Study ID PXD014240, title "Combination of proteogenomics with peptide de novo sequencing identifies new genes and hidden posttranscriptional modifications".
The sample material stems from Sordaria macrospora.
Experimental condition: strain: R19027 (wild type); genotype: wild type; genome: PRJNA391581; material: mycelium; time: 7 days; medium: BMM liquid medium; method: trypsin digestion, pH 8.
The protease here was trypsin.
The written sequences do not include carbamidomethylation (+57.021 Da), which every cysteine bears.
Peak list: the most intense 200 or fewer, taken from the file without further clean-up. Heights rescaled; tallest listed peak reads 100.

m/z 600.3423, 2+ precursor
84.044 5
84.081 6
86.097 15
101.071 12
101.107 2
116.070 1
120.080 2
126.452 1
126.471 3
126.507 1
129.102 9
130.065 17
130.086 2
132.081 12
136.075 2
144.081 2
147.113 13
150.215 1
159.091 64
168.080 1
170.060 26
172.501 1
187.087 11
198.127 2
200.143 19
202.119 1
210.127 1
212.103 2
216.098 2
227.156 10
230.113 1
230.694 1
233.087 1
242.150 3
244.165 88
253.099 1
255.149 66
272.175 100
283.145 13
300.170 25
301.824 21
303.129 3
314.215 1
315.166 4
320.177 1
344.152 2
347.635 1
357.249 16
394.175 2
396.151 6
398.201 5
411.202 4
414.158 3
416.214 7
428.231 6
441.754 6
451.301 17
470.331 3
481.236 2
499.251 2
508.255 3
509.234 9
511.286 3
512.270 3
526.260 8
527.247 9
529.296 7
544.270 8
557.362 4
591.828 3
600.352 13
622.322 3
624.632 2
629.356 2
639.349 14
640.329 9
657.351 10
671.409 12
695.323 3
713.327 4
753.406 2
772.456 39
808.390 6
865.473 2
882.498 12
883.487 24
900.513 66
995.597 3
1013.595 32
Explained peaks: 147.113 = y1; 244.165 = y2; 357.249 = y3; 470.331 = y4; 557.362 = y5; 671.409 = y6; 772.456 = y7; 900.513 = y8; 1013.595 = y9; 300.170 = b2; 428.231 = b3; 129.102 = y1-H2O; 130.086 = y1-NH3; 882.498 = y8-H2O; 883.487 = y8-NH3; 441.754 = y8-H2O(2+); 411.202 = b3-NH3; 713.327 = b6-NH3; 272.175 = a2; 591.828 = parent-NH3(2+); 202.119 = internal QT-CO; 212.103 = internal QT-H2O; 216.098 = internal TN; 230.113 = internal QT; 242.150 = internal LQ; 303.129 = internal TNS; 315.166 = internal NSL; 416.214 = internal TNSL; 84.044 = immonium Q-NH3; 84.081 = immonium K-NH3; 86.097 = immonium L/I; 101.071 = immonium Q; 101.107 = immonium K; 159.091 = immonium W
Candidate: WLQTNSLLPK, probability 99%
Modifications: none; Elemental formula: C56H90N14O15; Error: -0.8 ppm; Matched intensity: 61%; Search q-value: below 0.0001; From protein: Inositol-pentakisphosphate 2-kinase (SMACR_06466, A0A8S8ZIT8); Protein positions: 279-288; Residues whose order the peaks leave open: none